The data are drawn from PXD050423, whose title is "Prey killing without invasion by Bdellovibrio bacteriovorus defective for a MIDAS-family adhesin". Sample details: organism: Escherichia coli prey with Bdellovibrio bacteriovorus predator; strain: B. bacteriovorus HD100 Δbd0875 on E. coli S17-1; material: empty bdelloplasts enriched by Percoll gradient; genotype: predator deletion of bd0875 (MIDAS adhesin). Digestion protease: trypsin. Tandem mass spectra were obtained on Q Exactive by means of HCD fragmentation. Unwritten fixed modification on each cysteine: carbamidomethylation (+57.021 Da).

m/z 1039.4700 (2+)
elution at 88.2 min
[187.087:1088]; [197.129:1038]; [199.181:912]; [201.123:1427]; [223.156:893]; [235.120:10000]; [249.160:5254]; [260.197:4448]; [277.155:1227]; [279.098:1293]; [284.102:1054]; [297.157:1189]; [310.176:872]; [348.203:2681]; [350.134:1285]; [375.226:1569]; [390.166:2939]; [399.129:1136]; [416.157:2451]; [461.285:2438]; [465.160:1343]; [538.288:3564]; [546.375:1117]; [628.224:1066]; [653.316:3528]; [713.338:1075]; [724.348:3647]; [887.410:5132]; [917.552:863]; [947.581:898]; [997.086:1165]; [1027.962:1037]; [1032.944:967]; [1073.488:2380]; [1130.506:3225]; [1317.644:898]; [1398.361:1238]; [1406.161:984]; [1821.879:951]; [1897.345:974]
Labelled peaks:
- y_2+, 260.197
- y_3+, 375.226
- y_4+, 538.288
- y_5+, 653.316
- y_6+, 724.348
- y_7+, 887.410
- y_8+, 1073.488
- y_9+, 1130.506
- b_2+, 277.155
- a_2+, 249.160
- int. DY, 279.098
- int. YAD, 350.134
- int. WND, 416.157
- int. ADYD, 465.160
Call: YLWNDQQGWYADYDLK
Confidence: confident, 99%
Theoretical neutral mass: 2076.9218 Da
Mass error: +1.8 ppm
Cleavages seen: 9 of 15
Precursor neutral mass: 2076.925 Da